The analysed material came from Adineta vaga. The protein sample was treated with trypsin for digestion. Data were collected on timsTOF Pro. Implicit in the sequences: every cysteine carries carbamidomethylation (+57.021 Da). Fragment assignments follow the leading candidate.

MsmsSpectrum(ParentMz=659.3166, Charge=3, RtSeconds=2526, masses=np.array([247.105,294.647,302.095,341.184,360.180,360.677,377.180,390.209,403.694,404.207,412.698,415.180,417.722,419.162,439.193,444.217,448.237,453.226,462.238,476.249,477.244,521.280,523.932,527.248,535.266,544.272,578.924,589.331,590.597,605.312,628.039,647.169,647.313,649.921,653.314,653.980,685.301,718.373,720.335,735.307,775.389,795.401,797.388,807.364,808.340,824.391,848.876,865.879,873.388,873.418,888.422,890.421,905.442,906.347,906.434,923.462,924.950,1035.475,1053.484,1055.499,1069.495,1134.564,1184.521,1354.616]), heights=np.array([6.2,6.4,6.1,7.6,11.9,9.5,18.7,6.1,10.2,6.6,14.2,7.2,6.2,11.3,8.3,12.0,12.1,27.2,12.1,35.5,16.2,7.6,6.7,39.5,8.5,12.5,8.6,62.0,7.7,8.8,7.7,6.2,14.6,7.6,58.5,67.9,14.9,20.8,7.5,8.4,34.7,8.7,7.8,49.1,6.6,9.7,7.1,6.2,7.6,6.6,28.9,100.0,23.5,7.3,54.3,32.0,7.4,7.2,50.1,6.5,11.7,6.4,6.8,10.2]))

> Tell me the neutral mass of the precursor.
The neutral mass is 1974.928 Da, from (m/z − 1.00728) × 3.

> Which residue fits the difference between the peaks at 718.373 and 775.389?
A difference of 57.016 is observed; it matches glycine (G), residue mass 57.021.

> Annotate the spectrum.
377.18: y3 +DSR, 476.25: y4 +V, 589.33: y5 +I, 718.37: y6 +E, 775.39: y7 +G, 890.42: y8 +N[+0.9840], 1053.48: y9 +Y, 527.25: y9^2, 1354.62: y12 +DSV, 824.39: b8, 412.70: b8^2, 923.46: b9 +V, 462.24: b9^2, 873.39: y8-NH3, 1035.48: y9-H2O, 605.31: b6-NH3, 720.34: b7-NH3, 360.18: b7-H2O^2, 807.36: b8-NH3, 403.69: b8-H2O^2, 905.44: b9-H2O, 906.43: b9-NH3, 453.23: b9-H2O^2, 1069.50: b10-NH3, 1184.52: b11-NH3, 685.30: b13-H2O^2, 653.31: prec-H2O^3, 415.18: int. N[+0.9840]GEI, 439.19: int. VHDS

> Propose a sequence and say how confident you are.
- QGSIVHDSVYN[+0.9840]GEIVDSR | confident

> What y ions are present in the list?
y3, y4, y5, y6, y7, y8, y9 and y12.

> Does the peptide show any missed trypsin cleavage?
Count: 0.

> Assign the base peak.
For m/z 890.421, the assignment is y8: the last 8 residues (NGEIVDSR), charge 1+.